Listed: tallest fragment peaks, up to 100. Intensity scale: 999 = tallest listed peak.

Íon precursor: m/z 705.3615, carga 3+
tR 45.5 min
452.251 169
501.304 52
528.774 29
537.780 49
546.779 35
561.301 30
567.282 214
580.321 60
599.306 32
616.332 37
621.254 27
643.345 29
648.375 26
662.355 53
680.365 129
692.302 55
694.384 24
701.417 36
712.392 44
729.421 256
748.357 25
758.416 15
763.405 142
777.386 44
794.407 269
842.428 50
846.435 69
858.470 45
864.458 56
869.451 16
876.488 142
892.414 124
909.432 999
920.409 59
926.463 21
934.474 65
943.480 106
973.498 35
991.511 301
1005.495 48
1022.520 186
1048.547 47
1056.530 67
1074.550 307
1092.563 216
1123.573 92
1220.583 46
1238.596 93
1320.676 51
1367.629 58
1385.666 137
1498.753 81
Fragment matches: {"452.251": "y(4)", "567.282": "y(5) +D", "680.365": "y(6) +L", "794.407": "y(7) +N", "909.432": "y(8) +D", "1022.520": "y(9) +I", "1123.573": "y(10) +T", "1238.596": "y(11) +D", "1385.666": "y(12) +F", "1498.753": "y(13) +L", "842.428": "y(14)^2+ +K[Carbamidomethyl]", "943.480": "y(16)^2+ +TT", "616.332": "b(5)", "729.421": "b(6) +L", "876.488": "b(7) +F", "991.511": "b(8) +D", "1092.563": "b(9) +T", "546.779": "b(9)^2+", "1320.676": "b(11) +ID", "662.355": "y(6)-H2O", "777.386": "y(7)-NH3", "892.414": "y(8)-NH3", "1005.495": "y(9)-NH3", "1220.583": "y(11)-H2O", "934.474": "y(16)-H2O^2+", "599.306": "b(5)-NH3", "712.392": "b(6)-NH3", "858.470": "b(7)-H2O", "973.498": "b(8)-H2O", "1074.550": "b(9)-H2O", "537.780": "b(9)-H2O^2+", "501.304": "int(LTTK[Carbamidomethyl])"}
Putative peptide: DLTTK[Carbamidomethyl]LFDTIDNLDYAAK
P(correct): 0.70
Lower-ranked matches: something unlisted (0.30)

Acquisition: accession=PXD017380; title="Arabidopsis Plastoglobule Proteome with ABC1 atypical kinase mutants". Sampled organism(s): Arabidopsis thaliana. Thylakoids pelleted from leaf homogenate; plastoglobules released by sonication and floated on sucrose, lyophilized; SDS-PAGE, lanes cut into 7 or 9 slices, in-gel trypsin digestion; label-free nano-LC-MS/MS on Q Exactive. Sample details: strain: Col-0; time: 2.5 weeks growth; medium: soil, 16 hour photoperiod. Digestion protease: trypsin. Mass spectrometer used: Q Exactive.